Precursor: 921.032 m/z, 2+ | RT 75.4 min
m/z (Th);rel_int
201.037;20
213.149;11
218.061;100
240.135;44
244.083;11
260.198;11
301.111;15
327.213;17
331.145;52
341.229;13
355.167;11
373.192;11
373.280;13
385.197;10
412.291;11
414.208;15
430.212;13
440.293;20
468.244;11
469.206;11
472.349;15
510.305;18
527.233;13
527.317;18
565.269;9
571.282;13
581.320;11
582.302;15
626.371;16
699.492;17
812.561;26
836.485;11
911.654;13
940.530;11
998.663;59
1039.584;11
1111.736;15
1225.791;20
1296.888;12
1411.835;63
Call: GC(cam)IVDANLSVLNLVIIK (prob. 99%)
Mods: carbamidomethylation on C2; Theoretical neutral mass: 1840.0492 Da; Bonds covered: 10 of 16; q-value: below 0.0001; Precursor neutral mass: 1840.049 Da
Annotated peaks: 260.198 [y2] | 373.280 [y3] | 472.349 [y4] | 812.561 [y7] | 998.663 [y9] | 1111.736 [y10] | 1225.791 [y11] | 1411.835 [y13] | 218.061 [b2] | 331.145 [b3] | 430.212 [b4] | 527.233 [b5-H2O] | 373.192 [internal C(cam)IV]

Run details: Sample species: Oncorhynchus mykiss. The sample: material: posterior intestinal mucosa; treatment: Yersinia ruckeri biotype 1 (CSF007-82) bath exposure; time: 3 days post exposure; extract: FASP tryptic digest. Peptides were produced with trypsin as the protease. The spectra were recorded on TripleTOF 5600.